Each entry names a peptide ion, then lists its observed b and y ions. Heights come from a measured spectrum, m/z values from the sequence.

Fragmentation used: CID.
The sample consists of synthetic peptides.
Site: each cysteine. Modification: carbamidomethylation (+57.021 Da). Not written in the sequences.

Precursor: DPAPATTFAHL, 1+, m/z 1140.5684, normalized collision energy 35
487.266 (10) y4
588.314 (20) y5
689.362 (30) y6
801.378 (30) b8
857.452 (230) y8
872.415 (90) b9
928.489 (130) y9
1009.474 (160) b10
1025.542 (999) y10

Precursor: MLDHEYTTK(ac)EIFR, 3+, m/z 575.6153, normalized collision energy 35
175.119 (40) y1
245.132 (30) b2
282.661 (10) y4(2+)
322.187 (310) y2
367.713 (200) y5(2+)
395.165 (20) b6(2+)
418.237 (230) y6(2+)
435.271 (320) y3
445.689 (70) b7(2+)
468.761 (90) y7(2+)
496.213 (80) b8(2+)
497.218 (30) b4
550.293 (70) y8(2+)
564.314 (999) y4
581.266 (20) b9(2+)
614.814 (10) y9(2+)
626.260 (20) b5
645.787 (360) b10(2+)
683.344 (10) y10(2+)
702.329 (260) b11(2+)
734.420 (320) y5
740.857 (160) y11(2+)
775.863 (110) b12(2+)
789.324 (90) b6
797.399 (100) y12(2+)
835.467 (120) y6
890.371 (120) b7
936.515 (30) y7
991.419 (80) b8
1161.525 (20) b9
1290.567 (20) b10